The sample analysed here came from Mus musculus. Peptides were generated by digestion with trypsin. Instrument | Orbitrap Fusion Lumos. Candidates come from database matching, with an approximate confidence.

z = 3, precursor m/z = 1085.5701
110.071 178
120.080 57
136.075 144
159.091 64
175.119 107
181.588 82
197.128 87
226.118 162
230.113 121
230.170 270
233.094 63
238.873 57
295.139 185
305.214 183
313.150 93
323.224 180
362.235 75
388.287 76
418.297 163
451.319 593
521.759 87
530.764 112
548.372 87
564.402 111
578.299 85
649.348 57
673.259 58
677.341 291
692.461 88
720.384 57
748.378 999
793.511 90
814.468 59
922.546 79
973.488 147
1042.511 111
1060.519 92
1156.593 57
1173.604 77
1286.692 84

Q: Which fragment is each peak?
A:
- 226.118: int PQ
- 230.113: int TQ
- 233.094: int TM
- 295.139: int PQS-H2O
- 305.214: whole tag
- 313.150: int PQS
- 362.235: b1
- 451.319: y1
- 564.402: y2
- 649.348: a4
- 677.341: b4
- 692.461: y3
- 720.384: a5
- 748.378: b5
- 793.511: y4
- 922.546: y5
- 973.488: b7
- 1042.511: b8-H2O
- 1060.519: b8
- 1173.604: b9
- 1286.692: b10

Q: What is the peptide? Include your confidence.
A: [TMTpro]-GEGEAPQSLLTMEEIQSVEETQIK[TMTpro] (99%)

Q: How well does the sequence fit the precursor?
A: Theory gives m/z 1085.5701; the error is then 0.0 ppm.